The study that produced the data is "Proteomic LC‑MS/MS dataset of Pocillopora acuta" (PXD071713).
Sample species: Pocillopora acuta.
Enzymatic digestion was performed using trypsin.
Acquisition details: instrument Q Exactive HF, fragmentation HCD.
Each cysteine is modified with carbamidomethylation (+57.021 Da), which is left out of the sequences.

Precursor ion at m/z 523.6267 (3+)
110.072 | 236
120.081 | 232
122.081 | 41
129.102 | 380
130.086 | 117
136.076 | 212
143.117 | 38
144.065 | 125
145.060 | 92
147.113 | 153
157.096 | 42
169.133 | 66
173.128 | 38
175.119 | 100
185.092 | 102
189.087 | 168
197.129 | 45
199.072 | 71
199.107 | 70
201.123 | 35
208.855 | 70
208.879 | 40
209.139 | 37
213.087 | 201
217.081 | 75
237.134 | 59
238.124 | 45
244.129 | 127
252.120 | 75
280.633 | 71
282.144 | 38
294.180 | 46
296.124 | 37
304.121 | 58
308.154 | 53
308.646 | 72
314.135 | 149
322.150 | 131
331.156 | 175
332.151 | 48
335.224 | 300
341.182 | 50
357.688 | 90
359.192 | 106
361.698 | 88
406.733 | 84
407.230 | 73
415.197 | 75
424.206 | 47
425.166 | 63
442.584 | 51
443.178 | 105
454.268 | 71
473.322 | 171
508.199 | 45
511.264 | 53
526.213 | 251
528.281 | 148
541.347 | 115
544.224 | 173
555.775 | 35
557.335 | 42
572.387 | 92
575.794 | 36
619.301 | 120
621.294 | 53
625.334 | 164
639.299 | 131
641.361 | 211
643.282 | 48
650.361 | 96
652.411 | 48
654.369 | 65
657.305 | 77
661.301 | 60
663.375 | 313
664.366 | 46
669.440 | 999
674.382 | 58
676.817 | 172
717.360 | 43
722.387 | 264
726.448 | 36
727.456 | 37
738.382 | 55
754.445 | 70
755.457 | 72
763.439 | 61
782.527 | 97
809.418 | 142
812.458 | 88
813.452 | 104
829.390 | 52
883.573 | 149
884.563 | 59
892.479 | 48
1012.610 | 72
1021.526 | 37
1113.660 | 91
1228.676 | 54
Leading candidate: SGVPDTETIPVGLRK - 99%
Formula: C68H117N19O23 | Theoretical neutral mass: 1567.8570 Da | Error: +0.8 ppm | Share of listed intensity explained: 37% | Source protein: EF-hand domain-containing protein (pdam_00003990, A0A3M6TE70) | Location: 127-141 | Observed mass: 1567.858 Da
Peak assignments: y1 at 147.113, y4 at 473.322, y5 at 572.387, y6 at 669.440, y6++ at 335.224, y7 at 782.527, y8 at 883.573, y9 at 1012.610, y10 at 1113.660, y10++ at 557.335, y12++ at 663.375, y12+++ at 442.584, b2 at 145.060, b3 at 244.129, b4 at 341.182, y1-H2O at 129.102, y1-NH3 at 130.086, y6-NH3 at 652.411, y12-H2O++ at 654.369, int. PDT-H2O at 296.124, int. PDT at 314.135, int. PDTE at 443.178, int. PDTET at 544.224, int. PDTETI at 657.305
Looks chimeric with: HVEHGTVSPPSFFK/3 at m/z 523.60, with b2 at 237.134, y2 at 294.180, y4 at 528.281, y5 at 625.334, b6 at 661.301, y6 at 722.387, y7 at 809.418